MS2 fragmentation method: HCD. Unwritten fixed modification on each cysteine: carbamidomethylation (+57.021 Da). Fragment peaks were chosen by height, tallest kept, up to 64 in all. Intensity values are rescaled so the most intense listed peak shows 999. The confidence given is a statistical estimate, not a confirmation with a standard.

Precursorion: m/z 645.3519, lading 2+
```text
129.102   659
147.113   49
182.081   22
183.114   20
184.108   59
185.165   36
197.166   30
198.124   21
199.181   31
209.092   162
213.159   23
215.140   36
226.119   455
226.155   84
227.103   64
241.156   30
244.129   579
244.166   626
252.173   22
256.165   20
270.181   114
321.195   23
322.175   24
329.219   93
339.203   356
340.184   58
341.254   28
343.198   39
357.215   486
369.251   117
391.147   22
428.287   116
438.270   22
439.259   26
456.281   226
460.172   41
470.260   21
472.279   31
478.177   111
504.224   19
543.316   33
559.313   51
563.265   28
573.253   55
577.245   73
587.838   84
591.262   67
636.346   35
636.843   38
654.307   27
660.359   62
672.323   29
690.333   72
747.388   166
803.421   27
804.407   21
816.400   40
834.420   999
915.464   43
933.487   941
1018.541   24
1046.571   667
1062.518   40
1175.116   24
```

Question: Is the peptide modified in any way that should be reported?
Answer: No, none to report.

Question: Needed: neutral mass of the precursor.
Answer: 1288.689 Da [(m/z − 1.00728) × 2].

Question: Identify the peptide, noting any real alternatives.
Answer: DKLVSSTSDLPK
Confidence in the match: firm

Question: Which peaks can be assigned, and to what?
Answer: 147.113 is y1 | 244.166 is y2 | 472.279 is y4 | 559.313 is y5 | 660.359 is y6 | 747.388 is y7 | 834.420 is y8 | 933.487 is y9 | 1046.571 is y10 | 587.838 is y11^2 | 244.129 is b2 | 357.215 is b3 | 456.281 is b4 | 543.316 is b5 | 129.102 is y1-H2O | 226.155 is y2-H2O | 816.400 is y8-H2O | 226.119 is b2-H2O | 227.103 is b2-NH3 | 339.203 is b3-H2O | 340.184 is b3-NH3 | 438.270 is b4-H2O | 439.259 is b4-NH3 | 329.219 is a3 | 428.287 is a4 | 636.346 is precursor-H2O^2 | 636.843 is precursor-NH3^2 | 185.165 is internal LV-CO | 213.159 is internal LV | 341.254 is internal KLV | 391.147 is internal STSD

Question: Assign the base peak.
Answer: m/z 834.420: y8, the last 8 residues (SSTSDLPK), charge 1+.

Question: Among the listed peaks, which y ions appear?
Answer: y1, y2, y4, y5, y6, y7, y8, y9, y10 and y11.

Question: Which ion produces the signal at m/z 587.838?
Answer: Ion y11^2 is the peak at m/z 587.838: the last 11 residues (KLVSSTSDLPK), charge 2+.

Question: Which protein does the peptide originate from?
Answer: Hydroxymethylglutaryl-CoA synthase, mitochondrial (HMGCS2, P54868), residues 436 to 447.